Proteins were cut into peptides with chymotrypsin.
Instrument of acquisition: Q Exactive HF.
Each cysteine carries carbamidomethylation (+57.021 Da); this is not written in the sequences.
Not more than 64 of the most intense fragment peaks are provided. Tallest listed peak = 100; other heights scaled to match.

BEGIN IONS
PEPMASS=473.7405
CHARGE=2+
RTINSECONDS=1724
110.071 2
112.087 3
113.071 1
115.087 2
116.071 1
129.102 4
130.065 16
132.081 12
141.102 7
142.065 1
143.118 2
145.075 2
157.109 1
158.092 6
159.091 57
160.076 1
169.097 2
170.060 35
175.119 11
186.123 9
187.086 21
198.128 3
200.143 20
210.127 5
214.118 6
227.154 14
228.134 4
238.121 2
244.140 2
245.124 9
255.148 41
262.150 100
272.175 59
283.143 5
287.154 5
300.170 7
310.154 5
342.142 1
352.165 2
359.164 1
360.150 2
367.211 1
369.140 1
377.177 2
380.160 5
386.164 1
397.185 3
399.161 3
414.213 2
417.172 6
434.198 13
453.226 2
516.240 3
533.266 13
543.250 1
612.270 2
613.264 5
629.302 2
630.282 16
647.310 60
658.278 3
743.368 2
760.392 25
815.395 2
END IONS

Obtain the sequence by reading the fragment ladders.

Neutral mass 945.466 Da (precursor m/z 473.7405, 2+).

y series, C-terminal residue first, counted from water plus a proton (19.018):
y1 175.119: +156.101 = R
y2 262.150: +87.031 = S
y3 377.177: +115.027 = D
y4 434.198: +57.021 = G
y5 533.266: +99.068 = V
y6 647.310: +114.044 = N
y7 760.392: +113.082 = L/I
Step from the last y ion to MH+: 186.08 = W

We read the b series from the N-terminus, starting from a proton (1.007):
b2 300.170: +299.163 = a gap that could be L/I + W
b3 414.213: +114.043 = N

The match is the peptide WINVGDSR. Its calculated mass is 945.467 Da. Telling L from I takes more than these masses.

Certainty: confident
What each peak is:
  112.087 imm. R-NH3
  157.109 y1-H2O
  158.092 y1-NH3
  159.091 imm. W
  175.119 y1
  186.123 internal NV-CO
  214.118 internal NV
  228.134 internal IN
  244.140 y2-H2O
  245.124 y2-NH3
  262.150 y2
  272.175 a2
  300.170 b2
  359.164 y3-H2O
  360.150 y3-NH3
  377.177 y3
  386.164 internal NVGD
  397.185 b3-NH3
  414.213 b3
  417.172 y4-NH3
  434.198 y4
  516.240 y5-NH3
  533.266 y5
  629.302 y6-H2O
  630.282 y6-NH3
  647.310 y6
  743.368 y7-NH3
  760.392 y7